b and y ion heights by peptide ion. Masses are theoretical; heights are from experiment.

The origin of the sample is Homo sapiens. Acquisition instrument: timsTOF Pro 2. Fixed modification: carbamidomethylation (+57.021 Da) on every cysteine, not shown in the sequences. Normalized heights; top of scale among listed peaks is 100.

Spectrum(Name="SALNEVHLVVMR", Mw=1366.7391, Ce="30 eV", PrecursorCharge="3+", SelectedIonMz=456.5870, peaks=[(306.159, 16, "y2"), (377.723, 19, "y6^2"), (405.228, 23, "y3"), (427.257, 17, "y7^2"), (491.779, 24, "y8^2"), (504.296, 62, "y4"), (548.800, 33, "y9^2"), (605.342, 20, "y10^2"), (617.380, 50, "y5"), (640.861, 14, "y11^2"), (754.439, 100, "y6"), (853.508, 26, "y7"), (982.550, 14, "y8"), (1096.593, 9, "y9")])

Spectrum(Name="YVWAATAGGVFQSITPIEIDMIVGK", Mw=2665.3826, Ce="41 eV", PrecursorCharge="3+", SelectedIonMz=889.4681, peaks=[(263.139, 37, "b2"), (303.203, 70, "y3"), (449.218, 41, "b3"), (520.255, 38, "b4"), (547.327, 22, "y5"), (557.812, 100, "y10^2"), (591.293, 60, "b5"), (608.336, 68, "y11^2"), (662.354, 30, "y6"), (692.340, 50, "b6"), (763.377, 56, "b7"), (775.438, 23, "y7"), (820.399, 14, "b8"), (877.420, 18, "b9"), (904.481, 41, "y8"), (976.489, 21, "b10"), (1017.565, 26, "y9"), (1109.593, 32, "y22^2"), (1114.618, 86, "y10"), (1123.557, 24, "b11"), (1215.665, 34, "y11"), (1251.616, 15, "b12"), (1328.749, 33, "y12"), (1415.781, 10, "y13")])

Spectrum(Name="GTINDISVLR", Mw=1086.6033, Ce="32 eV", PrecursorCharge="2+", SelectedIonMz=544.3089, peaks=[(387.271, 100, "y3"), (474.303, 91, "y4"), (587.388, 75, "y5"), (702.414, 86, "y6"), (800.415, 89, "b8"), (816.457, 64, "y7"), (929.541, 48, "y8")])

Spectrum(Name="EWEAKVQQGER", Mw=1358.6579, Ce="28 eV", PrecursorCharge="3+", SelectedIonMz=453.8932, peaks=[(361.183, 42, "y3"), (422.735, 47, "y7^2"), (445.172, 43, "b3"), (458.254, 52, "y8^2"), (489.242, 27, "y4"), (516.209, 100, "b4"), (522.775, 78, "y9^2"), (593.280, 42, "b10^2"), (615.815, 25, "y10^2"), (871.431, 44, "b7")])

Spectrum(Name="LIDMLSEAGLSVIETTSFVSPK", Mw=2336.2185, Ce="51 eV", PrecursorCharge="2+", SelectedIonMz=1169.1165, peaks=[(331.198, 100, "y3"), (342.202, 19, "b3"), (430.266, 45, "y4"), (473.243, 46, "b4"), (577.334, 67, "y5"), (586.327, 88, "b5"), (664.366, 27, "y6"), (673.359, 52, "b6"), (765.414, 25, "y7"), (802.401, 78, "b7"), (866.462, 33, "y8"), (873.439, 56, "b8"), (930.460, 30, "b9"), (995.504, 38, "y9"), (1043.544, 25, "b10"), (1108.589, 37, "y10"), (1130.576, 31, "b11"), (1207.657, 41, "y11"), (1229.645, 24, "b12"), (1294.689, 42, "y12"), (1342.729, 19, "b13"), (1464.794, 19, "y14"), (1535.832, 27, "y15"), (1572.819, 5, "b15"), (1664.874, 40, "y16")])

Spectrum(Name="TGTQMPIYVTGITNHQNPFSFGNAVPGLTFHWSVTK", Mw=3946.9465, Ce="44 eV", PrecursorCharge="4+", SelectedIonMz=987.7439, peaks=[(388.183, 40, "b4"), (519.223, 64, "b5"), (616.276, 70, "b6"), (636.840, 100, "y11^2"), (686.375, 54, "y12^2"), (721.893, 43, "y13^2"), (729.360, 47, "b7"), (757.399, 38, "y6"), (807.901, 58, "b15^2"), (871.930, 88, "b16^2"), (880.960, 38, "y16^2"), (892.423, 34, "b8"), (904.468, 43, "y7"), (924.476, 39, "y17^2"), (928.952, 33, "b17^2"), (991.492, 44, "b9"), (998.010, 66, "y18^2"), (1046.536, 83, "y19^2"), (1094.528, 53, "b20^2"), (1149.561, 42, "b11"), (1168.062, 64, "b21^2"), (1175.621, 46, "y10"), (1272.674, 93, "y11"), (1289.113, 26, "b24^2"), (1293.138, 44, "y23^2"), (1338.647, 49, "b25^2"), (1343.662, 56, "y24^2"), (1371.742, 18, "y12"), (1428.714, 6, "y26^2")])

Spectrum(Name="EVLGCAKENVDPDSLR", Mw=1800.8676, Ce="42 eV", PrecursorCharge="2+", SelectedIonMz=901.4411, peaks=[(229.118, 75, "b2"), (288.203, 64, "y2"), (342.202, 67, "b3"), (399.224, 100, "b4"), (587.315, 84, "y5"), (887.429, 75, "b8"), (1460.680, 38, "y13"), (1573.764, 37, "y14")])

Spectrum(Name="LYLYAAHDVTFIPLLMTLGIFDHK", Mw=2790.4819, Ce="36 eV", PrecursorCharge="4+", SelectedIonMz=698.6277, peaks=[(284.172, 47, "y2"), (399.199, 72, "y3"), (531.276, 69, "y9^2"), (546.267, 42, "y4"), (647.827, 59, "b11^2"), (692.886, 100, "y12^2"), (704.369, 76, "b12^2"), (716.373, 72, "y6"), (749.429, 35, "y13^2"), (752.895, 96, "b13^2"), (829.457, 50, "y7"), (930.504, 94, "y8"), (931.500, 88, "b16^2"), (1046.531, 37, "b9"), (1049.064, 72, "y18^2"), (1061.545, 9, "y9"), (1147.578, 54, "b10"), (1287.713, 25, "y11"), (1384.766, 22, "y12")])

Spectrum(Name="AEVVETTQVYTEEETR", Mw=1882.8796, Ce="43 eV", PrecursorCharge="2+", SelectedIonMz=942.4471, peaks=[(300.155, 46, "b3"), (399.224, 60, "b4"), (405.209, 47, "y3"), (528.266, 100, "b5"), (534.252, 53, "y4"), (629.314, 43, "b6"), (663.294, 38, "y5"), (730.362, 41, "b7"), (764.342, 57, "y6"), (858.420, 49, "b8"), (927.405, 89, "y7"), (957.489, 34, "b9"), (1026.474, 59, "y8"), (1120.552, 7, "b10"), (1154.532, 37, "y9"), (1255.580, 59, "y10"), (1356.628, 49, "y11"), (1485.670, 40, "y12"), (1584.739, 46, "y13")])

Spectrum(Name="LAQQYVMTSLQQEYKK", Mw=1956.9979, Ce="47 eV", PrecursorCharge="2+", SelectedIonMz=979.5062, peaks=[(313.187, 67, "b3"), (441.246, 100, "b4"), (604.309, 76, "b5"), (703.377, 97, "b6"), (823.431, 46, "y6"), (935.466, 78, "b8"), (936.515, 69, "y7"), (1023.547, 30, "y8"), (1255.635, 82, "y10"), (1354.703, 77, "y11")])

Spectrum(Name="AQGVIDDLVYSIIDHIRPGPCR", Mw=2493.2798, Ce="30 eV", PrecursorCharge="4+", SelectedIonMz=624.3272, peaks=[(356.193, 47, "b4"), (469.277, 58, "b5"), (496.764, 38, "y8^2"), (554.277, 41, "y9^2"), (584.304, 34, "b6"), (586.277, 25, "y5"), (610.819, 47, "y10^2"), (667.362, 36, "y11^2"), (699.331, 30, "b7"), (710.878, 34, "y12^2"), (742.378, 17, "y6"), (792.409, 100, "y13^2"), (812.415, 15, "b8"), (820.420, 4, "b15^2"), (841.943, 35, "y14^2"), (898.485, 27, "y15^2"), (955.999, 24, "y16^2"), (992.521, 12, "y8"), (1013.512, 63, "y17^2"), (1070.054, 32, "y18^2")])

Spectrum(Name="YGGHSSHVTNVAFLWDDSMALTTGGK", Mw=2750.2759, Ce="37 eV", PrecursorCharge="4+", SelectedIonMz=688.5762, peaks=[(261.156, 21, "y3"), (362.203, 17, "y4"), (363.651, 25, "b7^2"), (463.251, 19, "y5"), (463.709, 24, "b9^2"), (502.204, 16, "b5"), (520.731, 27, "b10^2"), (548.253, 10, "y11^2"), (570.265, 56, "b11^2"), (576.335, 61, "y6"), (589.237, 21, "b6"), (605.784, 26, "b12^2"), (641.293, 24, "y12^2"), (647.372, 100, "y7"), (679.318, 11, "b13^2"), (726.295, 33, "b7"), (735.860, 23, "b14^2"), (778.413, 28, "y8"), (806.887, 27, "y15^2"), (825.364, 14, "b8"), (828.900, 14, "b15^2"), (865.445, 37, "y9"), (943.926, 17, "b17^2"), (980.472, 22, "y10"), (987.442, 12, "b18^2"), (1040.454, 21, "b10"), (1082.031, 2, "y20^2"), (1095.499, 14, "y11"), (1139.523, 12, "b11"), (1210.560, 9, "b12")])

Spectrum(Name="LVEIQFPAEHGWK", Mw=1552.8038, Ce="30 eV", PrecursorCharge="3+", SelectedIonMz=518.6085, peaks=[(390.214, 56, "y3"), (527.273, 59, "y4"), (550.270, 100, "y9^2"), (656.315, 31, "y5"), (727.352, 79, "y6"), (824.405, 63, "y7"), (971.473, 76, "y8"), (1099.532, 36, "y9")])

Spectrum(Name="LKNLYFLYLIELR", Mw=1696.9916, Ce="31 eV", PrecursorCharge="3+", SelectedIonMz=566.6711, peaks=[(288.203, 12, "y2"), (316.692, 17, "b5^2"), (322.211, 23, "y5^2"), (417.246, 28, "y3"), (469.313, 19, "b4"), (530.330, 100, "y4"), (615.350, 20, "y9^2"), (632.377, 20, "b5"), (643.414, 46, "y5"), (779.445, 2, "b6"), (806.477, 88, "y6"), (892.529, 31, "b7"), (919.561, 40, "y7"), (1055.592, 18, "b8"), (1066.630, 2, "y8"), (1168.677, 18, "b9"), (1410.803, 9, "b11")])